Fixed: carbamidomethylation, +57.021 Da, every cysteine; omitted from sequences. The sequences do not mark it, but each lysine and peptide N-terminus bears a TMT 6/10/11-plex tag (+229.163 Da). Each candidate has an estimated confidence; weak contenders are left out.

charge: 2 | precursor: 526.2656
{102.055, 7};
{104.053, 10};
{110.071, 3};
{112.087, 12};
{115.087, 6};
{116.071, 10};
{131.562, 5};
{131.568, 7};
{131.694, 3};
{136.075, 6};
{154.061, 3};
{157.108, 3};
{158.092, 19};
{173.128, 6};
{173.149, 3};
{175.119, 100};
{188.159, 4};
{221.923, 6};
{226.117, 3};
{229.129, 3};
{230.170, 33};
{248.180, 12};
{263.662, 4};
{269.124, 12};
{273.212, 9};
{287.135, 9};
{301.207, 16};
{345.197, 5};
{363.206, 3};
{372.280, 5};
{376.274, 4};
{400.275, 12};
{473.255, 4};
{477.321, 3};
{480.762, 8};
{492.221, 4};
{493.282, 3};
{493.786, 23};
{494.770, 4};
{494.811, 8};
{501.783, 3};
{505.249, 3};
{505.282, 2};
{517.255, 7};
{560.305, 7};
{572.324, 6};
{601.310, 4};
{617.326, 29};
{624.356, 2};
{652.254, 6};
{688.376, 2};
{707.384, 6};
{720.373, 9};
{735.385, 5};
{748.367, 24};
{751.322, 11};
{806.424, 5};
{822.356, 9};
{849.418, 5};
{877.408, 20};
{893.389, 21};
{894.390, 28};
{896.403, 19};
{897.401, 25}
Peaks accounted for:
ion	m/z
y1	175.12
y4	492.22
y5	652.25
y6	751.32
b1	301.21
b2	400.28
b3	560.31
b4	617.33
b5	748.37
b6	877.41
y1-H2O	157.11
y1-NH3	158.09
y2-NH3	287.14
a1	273.21
a2	372.28
a5	720.37
a6	849.42
precursor-H2O²⁺	517.26
immonium E	102.06
immonium M	104.05
immonium R-NH3	112.09
whole tag	230.17
Sequence: AVCGMER
Confidence: near certain, 99%
Alternatives: nothing close
Monoisotopic mass: 1050.5153 Da; Cleavages seen: 6 of 6; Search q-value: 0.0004; Observed mass: 1050.517 Da; Order not fixed by the main ion series: none

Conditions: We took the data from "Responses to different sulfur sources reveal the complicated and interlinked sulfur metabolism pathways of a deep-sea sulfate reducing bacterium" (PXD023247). Sampled organism(s): Oceanidesulfovibrio marinus. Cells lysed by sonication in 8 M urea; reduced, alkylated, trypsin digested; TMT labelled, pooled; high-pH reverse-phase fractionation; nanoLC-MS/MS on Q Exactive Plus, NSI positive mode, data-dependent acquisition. The sample: run type: fraction series; strain: CS1; material: cells. Digestion of the proteins employed trypsin. For these measurements the instrument was Q Exactive Plus and fragmentation was done by HCD.